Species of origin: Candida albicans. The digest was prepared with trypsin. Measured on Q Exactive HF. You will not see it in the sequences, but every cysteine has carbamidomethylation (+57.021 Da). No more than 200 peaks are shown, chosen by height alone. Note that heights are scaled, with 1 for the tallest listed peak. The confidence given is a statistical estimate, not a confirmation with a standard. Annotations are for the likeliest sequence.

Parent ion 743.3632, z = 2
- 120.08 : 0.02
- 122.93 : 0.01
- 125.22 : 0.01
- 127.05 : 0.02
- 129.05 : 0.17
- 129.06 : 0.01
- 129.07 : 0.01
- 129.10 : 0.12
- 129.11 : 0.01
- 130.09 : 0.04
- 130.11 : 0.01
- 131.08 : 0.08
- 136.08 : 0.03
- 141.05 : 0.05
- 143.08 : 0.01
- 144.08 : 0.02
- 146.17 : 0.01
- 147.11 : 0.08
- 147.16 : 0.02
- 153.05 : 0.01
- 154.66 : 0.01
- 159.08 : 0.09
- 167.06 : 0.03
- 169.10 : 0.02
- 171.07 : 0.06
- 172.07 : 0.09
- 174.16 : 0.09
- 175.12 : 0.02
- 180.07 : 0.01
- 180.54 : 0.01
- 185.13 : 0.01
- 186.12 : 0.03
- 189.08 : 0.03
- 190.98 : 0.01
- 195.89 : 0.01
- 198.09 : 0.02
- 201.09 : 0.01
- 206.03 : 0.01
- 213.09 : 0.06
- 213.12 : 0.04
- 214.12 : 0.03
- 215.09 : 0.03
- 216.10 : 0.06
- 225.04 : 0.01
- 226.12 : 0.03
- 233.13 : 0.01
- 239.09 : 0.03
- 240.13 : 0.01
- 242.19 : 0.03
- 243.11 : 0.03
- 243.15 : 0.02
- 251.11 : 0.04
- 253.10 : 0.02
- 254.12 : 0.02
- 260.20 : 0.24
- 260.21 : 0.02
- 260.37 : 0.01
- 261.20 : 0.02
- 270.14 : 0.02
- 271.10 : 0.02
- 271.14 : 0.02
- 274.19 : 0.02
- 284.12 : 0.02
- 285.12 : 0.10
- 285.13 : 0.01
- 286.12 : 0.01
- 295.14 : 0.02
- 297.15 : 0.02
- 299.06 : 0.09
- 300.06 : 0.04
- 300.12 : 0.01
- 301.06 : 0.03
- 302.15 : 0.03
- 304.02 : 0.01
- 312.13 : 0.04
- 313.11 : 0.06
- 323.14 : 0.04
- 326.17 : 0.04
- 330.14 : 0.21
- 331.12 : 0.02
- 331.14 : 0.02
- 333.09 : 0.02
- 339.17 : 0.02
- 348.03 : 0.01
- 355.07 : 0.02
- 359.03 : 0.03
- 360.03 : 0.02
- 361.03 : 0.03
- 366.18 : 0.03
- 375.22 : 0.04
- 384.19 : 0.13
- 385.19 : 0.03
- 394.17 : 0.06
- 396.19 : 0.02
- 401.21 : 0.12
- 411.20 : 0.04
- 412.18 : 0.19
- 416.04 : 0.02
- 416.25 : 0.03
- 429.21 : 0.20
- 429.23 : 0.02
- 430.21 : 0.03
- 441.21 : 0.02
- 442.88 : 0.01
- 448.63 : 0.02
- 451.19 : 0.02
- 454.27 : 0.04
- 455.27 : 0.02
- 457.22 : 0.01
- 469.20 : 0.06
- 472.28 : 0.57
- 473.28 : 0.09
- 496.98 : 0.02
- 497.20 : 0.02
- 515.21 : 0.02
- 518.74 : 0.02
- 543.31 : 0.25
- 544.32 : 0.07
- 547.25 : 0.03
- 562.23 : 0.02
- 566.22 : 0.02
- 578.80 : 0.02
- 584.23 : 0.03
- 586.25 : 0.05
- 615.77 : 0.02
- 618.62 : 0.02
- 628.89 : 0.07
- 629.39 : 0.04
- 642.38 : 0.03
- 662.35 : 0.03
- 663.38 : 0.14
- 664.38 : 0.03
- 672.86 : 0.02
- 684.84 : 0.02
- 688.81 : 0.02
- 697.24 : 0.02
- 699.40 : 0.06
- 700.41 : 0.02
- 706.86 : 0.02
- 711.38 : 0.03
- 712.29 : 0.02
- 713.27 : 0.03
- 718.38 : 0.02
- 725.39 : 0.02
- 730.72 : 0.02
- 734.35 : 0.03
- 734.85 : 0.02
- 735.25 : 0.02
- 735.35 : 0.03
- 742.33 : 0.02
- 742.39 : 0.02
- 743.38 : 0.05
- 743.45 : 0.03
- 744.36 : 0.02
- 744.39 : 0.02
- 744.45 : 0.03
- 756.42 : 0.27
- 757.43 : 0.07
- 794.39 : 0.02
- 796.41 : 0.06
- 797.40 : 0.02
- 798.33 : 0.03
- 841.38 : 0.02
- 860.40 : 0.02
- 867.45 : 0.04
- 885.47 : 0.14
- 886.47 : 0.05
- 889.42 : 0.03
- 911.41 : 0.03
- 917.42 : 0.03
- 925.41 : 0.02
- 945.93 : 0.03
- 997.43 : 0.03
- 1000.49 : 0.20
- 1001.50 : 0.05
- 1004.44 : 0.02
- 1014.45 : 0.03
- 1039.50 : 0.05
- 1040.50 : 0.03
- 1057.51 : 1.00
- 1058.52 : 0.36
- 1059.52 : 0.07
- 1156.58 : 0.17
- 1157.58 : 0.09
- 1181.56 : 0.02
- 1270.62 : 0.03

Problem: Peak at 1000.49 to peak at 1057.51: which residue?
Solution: The step is 57.02; glycine (G) has residue mass 57.02 and matches it.

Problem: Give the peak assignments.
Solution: y_1 +K (147.11); y_2 +I (260.20); y_3 +D (375.22); y_4 +P (472.28); y_5 +A (543.31); y_6 +V (642.38); y_7 +G (699.40); y_8 +G (756.42); y_9 +E (885.47); y_10 +D (1000.49); y_11 +G (1057.51); y_12 +V (1156.58); y_12^2+ (578.80); y_13 +N (1270.62); b_2 +SA (159.08); b_3 +G (216.10); b_4 +N (330.14); b_5 +V (429.21); b_12 (1014.45); y_1-H2O (129.10); y_1-NH3 (130.09); y_2-H2O (242.19); y_4-H2O (454.27); y_9-H2O (867.45); y_11-H2O (1039.50); b_3-H2O (198.09); b_4-H2O (312.13); b_4-NH3 (313.11); b_5-H2O (411.20); b_5-NH3 (412.18); b_6-NH3 (469.20); b_7-NH3 (584.23); b_8-H2O (712.29); b_8-NH3 (713.27); b_11-H2O (925.41); b_12-NH3 (997.43); a_2 (131.08); a_4 (302.15); a_5 (401.21); precursor-H2O^2+ (734.35); int(AG) (129.07); int(GN-CO) (144.08); int(AP) (169.10); int(GN) (172.07); int(NV-CO) (186.12); int(PD) (213.09); int(NV) (214.12); int(AGN) (243.11); int(GNV) (271.14); int(APD) (284.12); int(PDI) (326.17); y_1-H2O iso1 (130.11); y_2 iso1 (261.20); b_4 iso1 (331.14); b_5 iso1 (430.21); y_4-H2O iso1 (455.27); y_4 iso1 (473.28); y_5 iso1 (544.32); y_7 iso1 (700.41); y_8 iso1 (757.43); y_9 iso1 (886.47); y_10 iso1 (1001.50); y_11-H2O iso1 (1040.50); y_11 iso1 (1058.52); y_11 iso2 (1059.52); y_12 iso1 (1157.58)

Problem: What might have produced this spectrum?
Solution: {"SAGNVGDEGGVAPDIK": "almost certain, 99%"}

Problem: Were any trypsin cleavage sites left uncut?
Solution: None present.

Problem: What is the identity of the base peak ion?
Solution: Identity of m/z 1057.51: y_11 - the last 11 residues (GDEGGVAPDIK), charge 1+.

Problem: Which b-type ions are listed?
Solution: b2, b3, b4, b5 and b12.

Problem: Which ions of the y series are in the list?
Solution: y1, y2, y3, y4, y5, y6, y7, y8, y9, y10, y11, y12 and y13.